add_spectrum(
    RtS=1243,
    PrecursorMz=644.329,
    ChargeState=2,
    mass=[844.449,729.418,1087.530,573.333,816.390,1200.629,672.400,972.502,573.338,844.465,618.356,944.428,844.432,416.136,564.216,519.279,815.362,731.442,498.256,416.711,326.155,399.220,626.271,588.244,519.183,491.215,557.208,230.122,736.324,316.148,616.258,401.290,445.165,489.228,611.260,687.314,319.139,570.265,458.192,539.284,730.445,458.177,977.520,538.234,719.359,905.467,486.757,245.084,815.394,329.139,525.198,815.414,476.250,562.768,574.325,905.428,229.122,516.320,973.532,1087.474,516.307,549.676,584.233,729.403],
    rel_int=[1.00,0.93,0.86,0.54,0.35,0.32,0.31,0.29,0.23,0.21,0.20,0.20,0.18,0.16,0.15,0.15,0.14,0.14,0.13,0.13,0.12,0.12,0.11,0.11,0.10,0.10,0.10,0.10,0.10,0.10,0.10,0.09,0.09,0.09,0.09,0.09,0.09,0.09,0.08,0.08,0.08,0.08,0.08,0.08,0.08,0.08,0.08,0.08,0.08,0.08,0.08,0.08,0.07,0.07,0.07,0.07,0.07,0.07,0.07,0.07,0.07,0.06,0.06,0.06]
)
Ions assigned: 401.290 [y3] | 516.320 [y4] | 573.338 [y5] | 672.400 [y6] | 729.418 [y7] | 844.449 [y8] | 972.502 [y9] | 486.757 [y9++] | 1087.530 [y10] | 1200.629 [y11] | 316.148 [b3] | 616.258 [b6] | 399.220 [internal GDLI] | 416.136 [internal DQDG]
Ranked matches:
1. SLDQDGVGDLIR [99%]
Modifications: none; Molecular formula: C53H90N16O21; Explained intensity: 45%; Measured neutral mass: 1286.643 Da; Peptide ends: one end was not made by the enzyme

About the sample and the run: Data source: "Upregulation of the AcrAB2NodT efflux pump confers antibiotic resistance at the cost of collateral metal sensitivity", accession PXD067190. The material is from Caulobacter vibrioides. Sample details: material: whole cells (total protein fraction). Cleavage enzyme: trypsin. Spectra from timsTOF Pro.